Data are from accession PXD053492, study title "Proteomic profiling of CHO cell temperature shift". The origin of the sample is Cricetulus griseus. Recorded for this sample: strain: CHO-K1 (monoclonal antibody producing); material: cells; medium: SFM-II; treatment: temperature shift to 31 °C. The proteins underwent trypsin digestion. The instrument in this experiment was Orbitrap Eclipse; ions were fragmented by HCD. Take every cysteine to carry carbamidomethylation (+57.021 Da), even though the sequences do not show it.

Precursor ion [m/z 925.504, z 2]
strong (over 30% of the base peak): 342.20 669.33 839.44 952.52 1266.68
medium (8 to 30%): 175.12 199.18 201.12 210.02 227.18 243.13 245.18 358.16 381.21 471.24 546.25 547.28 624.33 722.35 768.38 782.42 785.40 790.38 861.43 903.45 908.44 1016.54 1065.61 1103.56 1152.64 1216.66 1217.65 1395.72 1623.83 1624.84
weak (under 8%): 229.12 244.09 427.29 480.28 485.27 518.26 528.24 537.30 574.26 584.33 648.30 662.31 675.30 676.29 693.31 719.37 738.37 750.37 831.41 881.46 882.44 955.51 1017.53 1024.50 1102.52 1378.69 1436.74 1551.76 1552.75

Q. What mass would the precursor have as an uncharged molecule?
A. 1848.993 Da. Working: subtract the proton mass 1.00728 from the m/z, then multiply by 2.

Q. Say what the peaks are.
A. y1 +R = 175.12, y5 = 669.33, y6 +L = 782.42, y7 +G = 839.44, y8 +L = 952.52, y9 +L = 1065.61, y10 +S = 1152.64, y11 +N = 1266.68, y12 +E = 1395.72, y14 +DL = 1623.83, b2 +LL = 227.18, b3 +D = 342.20, b5 +LE = 584.33, b7 +NS = 785.40, y12-NH3 = 1378.69, b7-NH3 = 768.38, b8-NH3 = 881.46, a2 = 199.18, internal-SL = 201.12, internal-LD = 229.12, internal-LE = 243.13, internal-EN = 244.09, internal-DLE = 358.16, internal-LDLE = 471.24, y14 M+1 = 1624.84

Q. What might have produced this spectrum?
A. LLDLENSLLGLPSFYR (prob. 99%)

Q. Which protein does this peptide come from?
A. PX domain-containing protein kinase-like protein (H671_1g3075, A0A061IMA2), residues 300 to 315; it is shared, with other genes numbering 1.

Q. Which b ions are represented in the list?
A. b2, b3, b5 and b7.